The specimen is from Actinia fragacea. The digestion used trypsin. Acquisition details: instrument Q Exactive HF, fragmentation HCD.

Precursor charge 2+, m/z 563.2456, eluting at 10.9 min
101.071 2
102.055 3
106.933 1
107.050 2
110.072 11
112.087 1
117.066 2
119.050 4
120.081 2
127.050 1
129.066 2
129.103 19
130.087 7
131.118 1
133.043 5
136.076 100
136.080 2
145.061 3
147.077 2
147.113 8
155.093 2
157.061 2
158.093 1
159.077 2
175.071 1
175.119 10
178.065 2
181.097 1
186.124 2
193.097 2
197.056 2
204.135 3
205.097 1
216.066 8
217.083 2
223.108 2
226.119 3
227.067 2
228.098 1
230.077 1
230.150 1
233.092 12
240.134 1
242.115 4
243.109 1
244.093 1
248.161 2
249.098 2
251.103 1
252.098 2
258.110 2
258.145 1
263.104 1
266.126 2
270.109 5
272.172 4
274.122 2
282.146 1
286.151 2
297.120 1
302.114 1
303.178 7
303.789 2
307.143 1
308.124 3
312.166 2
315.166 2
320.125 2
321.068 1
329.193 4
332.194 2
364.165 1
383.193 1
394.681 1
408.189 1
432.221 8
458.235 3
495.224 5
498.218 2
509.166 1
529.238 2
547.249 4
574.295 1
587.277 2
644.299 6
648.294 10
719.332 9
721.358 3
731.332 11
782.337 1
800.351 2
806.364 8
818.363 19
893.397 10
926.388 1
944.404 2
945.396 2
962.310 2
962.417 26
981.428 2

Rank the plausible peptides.
- SGYSSGEEGPR [confident]

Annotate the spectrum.
* 102.06 = E immonium
* 112.09 = R-NH3 immonium
* 117.07 = a2
* 127.05 = b2-H2O
* 136.08 = Y immonium
* 145.06 = b2
* 158.09 = y1-NH3
* 175.12 = y1
* 272.17 = y2
* 308.12 = b3
* 312.17 = y3-NH3
* 329.19 = y3
* 458.24 = y4
* 587.28 = y5
* 644.30 = y6
* 731.33 = y7
* 800.35 = y8-H2O
* 818.36 = y8
* 981.43 = y9